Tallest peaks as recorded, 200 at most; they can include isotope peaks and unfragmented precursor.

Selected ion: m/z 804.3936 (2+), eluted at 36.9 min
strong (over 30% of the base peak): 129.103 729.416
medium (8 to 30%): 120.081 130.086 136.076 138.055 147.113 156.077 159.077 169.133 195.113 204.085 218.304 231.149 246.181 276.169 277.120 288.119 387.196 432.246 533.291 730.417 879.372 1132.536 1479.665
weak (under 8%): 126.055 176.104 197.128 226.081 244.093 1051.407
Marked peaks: imm(F) (120.081) | y1-H2O (129.103) | y1-NH3 (130.086) | y1 (147.113) | internal TG (159.077) | internal PV-CO (169.133) | internal PV (197.128) | y2 (246.181) | b2 (276.169) | internal FE (277.120) | internal TGE (288.119) | b3-H2O (387.196) | y4 (432.246) | y5 (533.291) | y7 (729.416) | y7 iso1 (730.417) | b7 (879.372) | y13 (1479.665)
Top hit: KFEEETDPVTGEVK, 99%
Modified residues: none
Chemical formula: C70H110N16O27
Monoisotopic mass: 1606.7726 Da
Explained intensity: 74%
Cleavage: one end was not made by the enzyme
Residues whose order the peaks leave open: E3-D7, P8-V9, G11-E12

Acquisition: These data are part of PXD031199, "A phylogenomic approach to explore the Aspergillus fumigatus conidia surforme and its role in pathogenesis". Conditions of this sample: material: conidial surface peptides (trypsin shaving); medium: potato dextrose agar. Cleavage enzyme: trypsin. The mass spectrometer used for acquisition was Q Exactive HF.